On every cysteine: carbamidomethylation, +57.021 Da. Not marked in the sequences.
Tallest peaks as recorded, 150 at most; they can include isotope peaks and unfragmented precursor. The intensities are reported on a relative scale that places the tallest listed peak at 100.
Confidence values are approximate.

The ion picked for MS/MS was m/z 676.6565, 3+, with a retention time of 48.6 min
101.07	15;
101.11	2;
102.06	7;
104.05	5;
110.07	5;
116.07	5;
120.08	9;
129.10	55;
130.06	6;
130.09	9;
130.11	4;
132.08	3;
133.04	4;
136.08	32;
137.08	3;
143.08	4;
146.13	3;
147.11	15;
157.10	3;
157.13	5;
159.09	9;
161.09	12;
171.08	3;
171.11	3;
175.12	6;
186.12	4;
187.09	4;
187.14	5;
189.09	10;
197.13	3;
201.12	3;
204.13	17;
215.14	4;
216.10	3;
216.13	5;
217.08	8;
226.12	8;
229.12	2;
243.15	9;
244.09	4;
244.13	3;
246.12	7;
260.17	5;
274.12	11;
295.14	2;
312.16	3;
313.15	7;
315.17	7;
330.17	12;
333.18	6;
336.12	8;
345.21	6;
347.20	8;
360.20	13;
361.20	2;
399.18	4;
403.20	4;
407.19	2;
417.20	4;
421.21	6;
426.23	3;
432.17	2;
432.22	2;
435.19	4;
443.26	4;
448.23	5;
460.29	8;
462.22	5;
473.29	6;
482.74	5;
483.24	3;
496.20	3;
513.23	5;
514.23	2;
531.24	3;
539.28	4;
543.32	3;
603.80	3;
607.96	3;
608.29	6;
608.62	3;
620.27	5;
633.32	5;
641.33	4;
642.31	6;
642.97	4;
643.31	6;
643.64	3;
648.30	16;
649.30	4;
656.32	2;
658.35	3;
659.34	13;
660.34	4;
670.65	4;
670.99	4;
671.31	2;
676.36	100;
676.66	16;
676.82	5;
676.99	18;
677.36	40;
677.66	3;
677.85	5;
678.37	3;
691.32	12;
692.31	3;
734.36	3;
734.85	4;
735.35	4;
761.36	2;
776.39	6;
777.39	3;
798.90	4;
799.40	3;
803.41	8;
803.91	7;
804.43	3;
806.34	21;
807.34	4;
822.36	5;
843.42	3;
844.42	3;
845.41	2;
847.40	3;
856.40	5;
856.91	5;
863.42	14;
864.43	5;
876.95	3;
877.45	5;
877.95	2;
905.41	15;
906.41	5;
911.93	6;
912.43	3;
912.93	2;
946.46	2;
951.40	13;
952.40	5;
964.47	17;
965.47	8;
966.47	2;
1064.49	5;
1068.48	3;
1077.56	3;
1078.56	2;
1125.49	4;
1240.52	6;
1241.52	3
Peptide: TSQDKFDEITSKWEEGK
Estimated probability: 99%
Modifications: none | Calculated monoisotopic mass: 2026.9484 Da | Share of listed intensity explained: 39% | Bond coverage: 14 of 16 | From protein: Dynein regulatory complex protein 1 (DRC1, Q96MC2) | Taxon: Homo sapiens
Fragment ions:
129.10 → y1-H2O
676.99 → precursor^3 M+1
204.13 → y2
964.47 → y8
648.30 → y5
676.66 → precursor^3
101.07 → Imm-Q
147.11 → y1
863.42 → y7
951.40 → b8
161.09 → a2
189.09 → b2
120.08 → Imm-F
130.09 → y1-NH3
159.09 → Imm-W
965.47 → y8 M+1
315.17 → y3-H2O
102.06 → Imm-E
911.93 → y15-NH3^2
333.18 → y3
776.39 → y6
643.31 → y16^3 M+1
864.43 → y7 M+1
952.40 → b8 M+1
822.36 → b7
462.22 → y4
1064.49 → b9
482.74 → y8^2
735.35 → y12^2 M+1
670.99 → precursor-H2O^3 M+1
642.97 → y16^3
670.65 → precursor-H2O^3
649.30 → y5 M+1
798.90 → y13^2
734.85 → y12^2
186.12 → y2-H2O
130.11 → y1-H2O M+1
539.28 → y9^2
799.40 → y13^2 M+1
483.24 → y8^2 M+1
171.08 → b2-H2O
643.64 → y16^3 M+2
1077.56 → y9
912.43 → y15-NH3^2 M+1
603.80 → y10^2
777.39 → y6 M+1
847.40 → y14-H2O^2
1078.56 → y9 M+1
671.31 → precursor-H2O^3 M+2
845.41 → y7-H2O
946.46 → y8-H2O
966.47 → y8 M+2
101.11 → Imm-K
432.22 → y7^2
432.17 → b4

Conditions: Organism(s): Homo sapiens. Recorded for this sample: material: ejaculated spermatozoa. Proteins were subjected to digestion with trypsin. Method used for fragmentation: HCD.